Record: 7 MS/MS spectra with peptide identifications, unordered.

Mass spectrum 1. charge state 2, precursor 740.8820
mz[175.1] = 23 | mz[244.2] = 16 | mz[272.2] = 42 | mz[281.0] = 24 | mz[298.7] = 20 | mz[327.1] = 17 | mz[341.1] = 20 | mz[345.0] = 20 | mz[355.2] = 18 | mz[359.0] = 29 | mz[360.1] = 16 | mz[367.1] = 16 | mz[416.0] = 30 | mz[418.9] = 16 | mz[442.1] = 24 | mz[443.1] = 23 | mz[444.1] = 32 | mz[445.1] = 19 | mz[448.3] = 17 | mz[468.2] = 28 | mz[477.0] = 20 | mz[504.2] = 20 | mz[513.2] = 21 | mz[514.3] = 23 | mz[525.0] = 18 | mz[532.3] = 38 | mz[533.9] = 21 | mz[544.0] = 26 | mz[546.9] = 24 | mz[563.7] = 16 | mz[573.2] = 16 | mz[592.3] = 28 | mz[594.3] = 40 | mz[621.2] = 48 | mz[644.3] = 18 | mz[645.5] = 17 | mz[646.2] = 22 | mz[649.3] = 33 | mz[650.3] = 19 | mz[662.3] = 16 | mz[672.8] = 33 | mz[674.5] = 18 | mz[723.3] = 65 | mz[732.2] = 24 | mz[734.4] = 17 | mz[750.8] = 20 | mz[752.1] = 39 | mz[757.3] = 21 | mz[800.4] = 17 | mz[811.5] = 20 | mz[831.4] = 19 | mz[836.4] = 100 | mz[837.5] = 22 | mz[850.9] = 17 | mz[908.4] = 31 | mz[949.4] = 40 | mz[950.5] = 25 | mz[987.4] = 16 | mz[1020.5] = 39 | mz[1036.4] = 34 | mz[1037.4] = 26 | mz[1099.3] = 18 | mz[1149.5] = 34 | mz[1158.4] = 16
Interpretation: IAM(ox)EAILENAHPR (confidence 0.99)
Elemental formula: C63H105N19O20S; Calculated mass: 1479.7504 Da; Intensity explained: 34%; Measured neutral mass: 1479.749 Da
Identified fragments: 175.1 -> y1, 272.2 -> y2, 594.3 -> y5, 723.3 -> y6, 836.4 -> y7, 418.9 -> y7++, 949.4 -> y8, 1020.5 -> y9, 1149.5 -> y10, 649.3 -> y11++, 532.3 -> b5, 514.3 -> b5-H2O, 504.2 -> a5, 837.5 -> y7 13C, 950.5 -> y8 13C

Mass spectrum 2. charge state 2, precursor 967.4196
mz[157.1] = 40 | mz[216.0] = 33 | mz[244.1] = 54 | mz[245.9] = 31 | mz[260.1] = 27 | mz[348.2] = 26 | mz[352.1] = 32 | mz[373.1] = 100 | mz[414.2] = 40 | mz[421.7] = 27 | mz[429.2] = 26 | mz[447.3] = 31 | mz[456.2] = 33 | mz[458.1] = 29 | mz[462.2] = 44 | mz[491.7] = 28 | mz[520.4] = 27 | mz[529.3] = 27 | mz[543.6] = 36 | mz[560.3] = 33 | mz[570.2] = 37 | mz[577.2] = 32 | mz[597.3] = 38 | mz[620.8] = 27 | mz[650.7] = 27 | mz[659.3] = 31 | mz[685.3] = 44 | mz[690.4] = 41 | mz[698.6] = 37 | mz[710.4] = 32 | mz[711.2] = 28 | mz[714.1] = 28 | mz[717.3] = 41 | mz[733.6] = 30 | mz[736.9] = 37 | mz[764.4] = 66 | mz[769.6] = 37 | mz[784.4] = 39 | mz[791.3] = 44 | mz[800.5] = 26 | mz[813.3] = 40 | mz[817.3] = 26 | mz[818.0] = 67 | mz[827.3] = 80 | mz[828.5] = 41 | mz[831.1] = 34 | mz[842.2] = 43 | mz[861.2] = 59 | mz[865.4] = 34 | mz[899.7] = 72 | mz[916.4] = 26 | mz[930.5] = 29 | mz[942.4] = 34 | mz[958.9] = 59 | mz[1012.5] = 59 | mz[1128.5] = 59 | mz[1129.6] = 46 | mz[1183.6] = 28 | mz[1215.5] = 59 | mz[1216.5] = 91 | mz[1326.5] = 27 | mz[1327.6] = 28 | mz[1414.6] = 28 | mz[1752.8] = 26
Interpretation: NEEFAQSWDHIDGETR (confidence 0.99)
Elemental formula: C82H116N24O31; Calculated mass: 1932.8238 Da; Intensity explained: 31%; Measured neutral mass: 1932.825 Da
Identified fragments: 462.2 -> y4, 577.2 -> y5, 690.4 -> y6, 827.3 -> y7, 942.4 -> y8, 1128.5 -> y9, 1215.5 -> y10, 1414.6 -> y12, 244.1 -> b2, 373.1 -> b3, 736.9 -> b12++, 157.1 -> y1-H2O, 1326.5 -> y11-NH3, 216.0 -> a2, 828.5 -> y7 13C, 1129.6 -> y9 13C, 1327.6 -> y11-NH3 13C

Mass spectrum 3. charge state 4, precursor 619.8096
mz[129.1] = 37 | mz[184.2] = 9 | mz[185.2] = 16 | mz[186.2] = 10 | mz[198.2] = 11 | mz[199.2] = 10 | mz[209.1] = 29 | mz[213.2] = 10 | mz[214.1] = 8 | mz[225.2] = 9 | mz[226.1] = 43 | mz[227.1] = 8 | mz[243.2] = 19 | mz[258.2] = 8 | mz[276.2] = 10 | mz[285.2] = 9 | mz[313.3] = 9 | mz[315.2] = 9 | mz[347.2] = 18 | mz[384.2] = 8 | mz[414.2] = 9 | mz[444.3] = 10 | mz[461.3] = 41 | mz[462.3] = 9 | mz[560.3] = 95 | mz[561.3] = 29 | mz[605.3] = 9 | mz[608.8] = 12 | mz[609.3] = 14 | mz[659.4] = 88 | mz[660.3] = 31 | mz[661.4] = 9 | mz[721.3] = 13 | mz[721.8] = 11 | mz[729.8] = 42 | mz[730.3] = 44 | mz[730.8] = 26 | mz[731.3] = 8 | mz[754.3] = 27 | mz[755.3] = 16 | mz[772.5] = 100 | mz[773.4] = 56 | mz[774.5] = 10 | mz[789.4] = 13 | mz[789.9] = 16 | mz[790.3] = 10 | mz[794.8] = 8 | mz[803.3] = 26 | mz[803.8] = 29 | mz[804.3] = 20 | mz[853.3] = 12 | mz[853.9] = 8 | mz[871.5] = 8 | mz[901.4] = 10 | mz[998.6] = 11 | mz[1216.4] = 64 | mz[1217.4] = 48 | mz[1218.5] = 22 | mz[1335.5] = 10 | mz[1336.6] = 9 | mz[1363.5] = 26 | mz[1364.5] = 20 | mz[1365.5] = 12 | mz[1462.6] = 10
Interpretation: NKPTYTPHMDTGDFVIVVNAEK (confidence 0.90)
Elemental formula: C110H170N28O35S; Calculated mass: 2475.2104 Da; Intensity explained: 50%; Measured neutral mass: 2475.209 Da
Identified fragments: 276.2 -> y2, 347.2 -> y3, 461.3 -> y4, 560.3 -> y5, 659.4 -> y6, 772.5 -> y7, 871.5 -> y8, 243.2 -> b2, 729.8 -> b13++, 803.8 -> b14++, 853.3 -> b15++, 129.1 -> y1-H2O, 258.2 -> y2-H2O, 444.3 -> y4-NH3, 225.2 -> b2-H2O, 226.1 -> b2-NH3, 462.3 -> y4 13C, 561.3 -> y5 13C, 660.3 -> y6 13C, 773.4 -> y7 13C

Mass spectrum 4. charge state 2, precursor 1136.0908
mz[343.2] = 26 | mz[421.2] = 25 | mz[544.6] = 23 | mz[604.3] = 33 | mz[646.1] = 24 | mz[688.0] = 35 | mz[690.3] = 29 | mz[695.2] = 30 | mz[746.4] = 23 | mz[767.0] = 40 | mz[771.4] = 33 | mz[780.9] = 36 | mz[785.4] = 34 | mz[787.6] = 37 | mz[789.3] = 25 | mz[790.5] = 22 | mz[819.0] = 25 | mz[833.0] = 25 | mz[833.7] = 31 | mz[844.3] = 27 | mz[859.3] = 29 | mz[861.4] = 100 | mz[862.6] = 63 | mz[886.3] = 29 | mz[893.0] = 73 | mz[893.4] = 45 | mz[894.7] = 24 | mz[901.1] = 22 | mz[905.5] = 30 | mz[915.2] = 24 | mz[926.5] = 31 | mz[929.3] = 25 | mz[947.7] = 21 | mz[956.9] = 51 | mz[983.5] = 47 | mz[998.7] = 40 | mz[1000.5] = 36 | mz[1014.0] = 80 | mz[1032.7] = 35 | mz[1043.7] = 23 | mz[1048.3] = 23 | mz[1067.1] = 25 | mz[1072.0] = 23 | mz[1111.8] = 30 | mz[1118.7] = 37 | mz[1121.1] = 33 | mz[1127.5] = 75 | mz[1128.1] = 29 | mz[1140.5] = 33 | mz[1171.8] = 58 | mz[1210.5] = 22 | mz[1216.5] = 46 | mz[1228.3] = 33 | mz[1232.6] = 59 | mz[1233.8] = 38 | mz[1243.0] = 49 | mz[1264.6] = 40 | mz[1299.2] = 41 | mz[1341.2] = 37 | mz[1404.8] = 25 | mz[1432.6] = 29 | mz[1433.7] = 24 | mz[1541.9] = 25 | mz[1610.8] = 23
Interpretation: RVTYIIDAEGNISHVDQNVK (confidence 0.90)
Elemental formula: C98H159N29O33; Calculated mass: 2270.1655 Da; Intensity explained: 26%; Measured neutral mass: 2270.167 Da
Identified fragments: 926.5 -> y8, 1210.5 -> y11, 746.4 -> b6, 861.4 -> b7, 1118.7 -> b10, 1232.6 -> b11, 1432.6 -> b13, 785.4 -> b14++, 343.2 -> y3-NH3, 844.3 -> b7-NH3, 1043.7 -> b9-H2O, 1404.8 -> a13, 1541.9 -> a14, 862.6 -> b7 13C, 1233.8 -> b11 13C, 1433.7 -> b13 13C

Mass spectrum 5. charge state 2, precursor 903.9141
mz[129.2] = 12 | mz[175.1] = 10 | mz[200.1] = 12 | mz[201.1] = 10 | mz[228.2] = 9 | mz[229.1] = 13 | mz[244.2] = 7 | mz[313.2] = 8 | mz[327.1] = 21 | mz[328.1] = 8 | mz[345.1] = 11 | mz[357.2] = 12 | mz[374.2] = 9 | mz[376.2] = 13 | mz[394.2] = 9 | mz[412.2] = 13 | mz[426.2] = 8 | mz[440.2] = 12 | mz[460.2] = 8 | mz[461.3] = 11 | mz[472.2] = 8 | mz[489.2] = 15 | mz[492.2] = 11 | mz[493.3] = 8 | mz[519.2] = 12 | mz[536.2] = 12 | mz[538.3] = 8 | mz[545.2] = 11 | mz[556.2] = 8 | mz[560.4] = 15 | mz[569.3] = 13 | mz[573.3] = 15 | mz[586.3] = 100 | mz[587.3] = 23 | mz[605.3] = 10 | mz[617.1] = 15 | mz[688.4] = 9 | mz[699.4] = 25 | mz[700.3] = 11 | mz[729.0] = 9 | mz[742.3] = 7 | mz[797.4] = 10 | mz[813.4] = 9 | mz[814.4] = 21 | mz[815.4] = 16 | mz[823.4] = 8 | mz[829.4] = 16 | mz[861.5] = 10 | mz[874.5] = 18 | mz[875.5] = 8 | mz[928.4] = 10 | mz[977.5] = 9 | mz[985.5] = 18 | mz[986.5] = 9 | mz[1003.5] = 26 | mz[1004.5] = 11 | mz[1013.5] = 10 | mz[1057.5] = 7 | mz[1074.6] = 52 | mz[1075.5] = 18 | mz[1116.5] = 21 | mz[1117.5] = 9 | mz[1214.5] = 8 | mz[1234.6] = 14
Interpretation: LDTNEC(cam)PYDLPDNLK (confidence 0.99)
Elemental formula: C77H119N19O29S; Calculated mass: 1805.8142 Da; Intensity explained: 48%; Measured neutral mass: 1805.814 Da
Identified fragments: 374.2 -> y3, 489.2 -> y4, 586.3 -> y5, 699.4 -> y6, 814.4 -> y7, 977.5 -> y8, 1074.6 -> y9, 538.3 -> y9++, 1234.6 -> y10, 229.1 -> b2, 573.3 -> b5, 129.2 -> y1-H2O, 357.2 -> y3-NH3, 472.2 -> y4-NH3, 569.3 -> y5-NH3, 797.4 -> y7-NH3, 1057.5 -> y9-NH3, 313.2 -> b3-NH3, 426.2 -> b4-H2O, 556.2 -> b5-NH3, 545.2 -> a5, 587.3 -> y5 13C, 700.3 -> y6 13C, 1075.5 -> y9 13C

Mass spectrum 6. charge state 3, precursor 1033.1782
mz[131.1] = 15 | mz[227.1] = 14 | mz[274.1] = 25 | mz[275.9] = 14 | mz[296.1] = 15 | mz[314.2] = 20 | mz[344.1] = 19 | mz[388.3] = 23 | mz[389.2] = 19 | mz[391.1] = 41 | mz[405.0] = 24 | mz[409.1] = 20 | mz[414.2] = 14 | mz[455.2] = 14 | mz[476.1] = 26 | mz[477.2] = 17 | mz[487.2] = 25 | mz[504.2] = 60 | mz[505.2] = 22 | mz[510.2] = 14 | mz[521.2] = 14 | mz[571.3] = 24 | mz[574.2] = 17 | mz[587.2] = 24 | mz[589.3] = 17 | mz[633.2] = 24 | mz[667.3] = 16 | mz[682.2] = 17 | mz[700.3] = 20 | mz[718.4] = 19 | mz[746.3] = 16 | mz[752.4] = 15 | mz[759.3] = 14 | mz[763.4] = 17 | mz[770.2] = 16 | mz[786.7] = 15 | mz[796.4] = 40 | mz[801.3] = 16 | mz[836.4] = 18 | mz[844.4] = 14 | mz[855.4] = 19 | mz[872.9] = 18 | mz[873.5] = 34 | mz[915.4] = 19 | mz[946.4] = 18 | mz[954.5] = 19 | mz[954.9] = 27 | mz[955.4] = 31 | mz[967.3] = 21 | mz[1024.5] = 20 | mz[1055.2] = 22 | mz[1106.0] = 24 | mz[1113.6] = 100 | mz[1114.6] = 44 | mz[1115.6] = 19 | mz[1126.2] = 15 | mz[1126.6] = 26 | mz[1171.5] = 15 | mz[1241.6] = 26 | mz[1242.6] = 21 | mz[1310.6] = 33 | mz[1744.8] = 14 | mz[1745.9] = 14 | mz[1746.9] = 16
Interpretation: LC(cam)DDIETTLEYPC(cam)FVKPANLGSSVGIAK (confidence 0.90)
Elemental formula: C136H217N33O45S2; Calculated mass: 3096.5148 Da; Intensity explained: 41%; Measured neutral mass: 3096.513 Da
Identified fragments: 388.3 -> y4, 487.2 -> y5, 574.2 -> y6, 718.4 -> y8, 1113.6 -> y12, 1241.6 -> y13, 1744.8 -> y17, 873.5 -> y17++, 954.9 -> y18++, 1126.6 -> y21++, 274.1 -> b2, 504.2 -> b4, 746.3 -> b6, 314.2 -> y3-NH3, 700.3 -> y8-H2O, 476.1 -> a4, 505.2 -> b4 13C, 1114.6 -> y12 13C, 1242.6 -> y13 13C, 1745.9 -> y17 13C

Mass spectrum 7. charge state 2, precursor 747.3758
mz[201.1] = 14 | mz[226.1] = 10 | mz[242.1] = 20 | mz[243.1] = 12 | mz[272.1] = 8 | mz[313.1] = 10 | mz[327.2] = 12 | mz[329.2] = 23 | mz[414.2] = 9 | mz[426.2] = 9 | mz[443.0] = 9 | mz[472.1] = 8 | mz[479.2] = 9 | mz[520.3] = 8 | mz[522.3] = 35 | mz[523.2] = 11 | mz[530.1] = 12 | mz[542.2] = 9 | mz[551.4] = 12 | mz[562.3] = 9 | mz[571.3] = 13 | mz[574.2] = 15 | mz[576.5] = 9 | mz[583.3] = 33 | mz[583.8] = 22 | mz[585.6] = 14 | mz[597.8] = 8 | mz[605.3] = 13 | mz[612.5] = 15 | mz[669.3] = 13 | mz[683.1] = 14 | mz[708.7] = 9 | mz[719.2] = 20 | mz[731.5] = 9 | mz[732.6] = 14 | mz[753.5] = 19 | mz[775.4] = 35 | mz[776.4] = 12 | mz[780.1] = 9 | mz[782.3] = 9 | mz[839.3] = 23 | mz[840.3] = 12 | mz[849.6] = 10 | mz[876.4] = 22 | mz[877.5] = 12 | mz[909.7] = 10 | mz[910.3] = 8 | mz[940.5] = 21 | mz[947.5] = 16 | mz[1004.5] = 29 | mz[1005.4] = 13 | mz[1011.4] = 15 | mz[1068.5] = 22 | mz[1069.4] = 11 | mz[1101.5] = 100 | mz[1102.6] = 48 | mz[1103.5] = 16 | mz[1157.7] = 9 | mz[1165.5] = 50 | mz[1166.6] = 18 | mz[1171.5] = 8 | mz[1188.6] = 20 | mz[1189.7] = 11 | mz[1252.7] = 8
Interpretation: GAISPGATGIM(ox)PSYR (confidence 0.99)
Elemental formula: C64H104N18O21S; Calculated mass: 1492.7344 Da; Intensity explained: 31%; Measured neutral mass: 1492.737 Da
Identified fragments: 522.3 -> y4, 669.3 -> y5, 782.3 -> y6, 839.3 -> y7, 940.5 -> y8, 1011.4 -> y9, 1068.5 -> y10, 1165.5 -> y11, 583.3 -> y11++, 1252.7 -> y12, 242.1 -> b3, 329.2 -> b4, 426.2 -> b5, 523.2 -> y4 13C, 840.3 -> y7 13C, 1069.4 -> y10 13C, 1166.6 -> y11 13C

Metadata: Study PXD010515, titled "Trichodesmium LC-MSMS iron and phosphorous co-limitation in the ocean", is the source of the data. The sample comes from Trichodesmium erythraeum IMS101. Sample conditions: strain: IMS101. The digestion used trypsin. Tandem mass spectra were obtained on Orbitrap Fusion. Fragment tolerance: 0.5 m/z.